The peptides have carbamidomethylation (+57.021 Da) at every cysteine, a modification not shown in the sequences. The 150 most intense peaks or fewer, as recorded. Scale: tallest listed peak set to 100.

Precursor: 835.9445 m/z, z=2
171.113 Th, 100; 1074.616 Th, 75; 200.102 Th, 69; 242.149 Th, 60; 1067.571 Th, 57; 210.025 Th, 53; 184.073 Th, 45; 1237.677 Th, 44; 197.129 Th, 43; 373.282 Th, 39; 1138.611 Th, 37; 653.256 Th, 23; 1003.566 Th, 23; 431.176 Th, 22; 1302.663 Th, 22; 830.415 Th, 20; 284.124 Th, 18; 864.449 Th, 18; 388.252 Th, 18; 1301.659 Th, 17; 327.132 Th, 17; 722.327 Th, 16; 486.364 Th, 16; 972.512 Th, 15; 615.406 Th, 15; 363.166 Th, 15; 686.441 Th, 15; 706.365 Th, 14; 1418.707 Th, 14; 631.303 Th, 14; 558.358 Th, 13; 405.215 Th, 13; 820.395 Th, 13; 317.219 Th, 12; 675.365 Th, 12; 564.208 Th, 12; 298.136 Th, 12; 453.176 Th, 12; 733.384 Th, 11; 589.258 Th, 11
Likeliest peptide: GIAQYAAM[Oxidation]YAEILLK
Match confidence: secure
Molecular formula: C77H123N17O22S; Theoretical neutral mass: 1669.8749 Da; Backbone bonds with an ion: 9 of 14; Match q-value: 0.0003; From protein: Apolipoprotein B-100 (LOC106571178, A0A1S3M854); Protein positions: 791-805; Residues whose order the peaks leave open: G1-I2, A7-Y9, L13-K15
Explained peaks:
  171.113 b2
  1074.616 y10-CH4SO
  242.149 b3
  1067.571 y9
  1237.677 y11-CH4SO
  373.282 y3
  1138.611 y10
  1302.663 y11 iso1
  1301.659 y11
  486.364 y4
  615.406 y5
  363.166 internal-AQY
  686.441 y6
  706.365 y12-H2O^2
  453.176 internal-YAAM[Oxidation]

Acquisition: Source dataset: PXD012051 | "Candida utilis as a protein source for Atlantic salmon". organism=Salmo salar. The sample: material: blood plasma. The protease here was trypsin. Acquisition instrument: Q Exactive.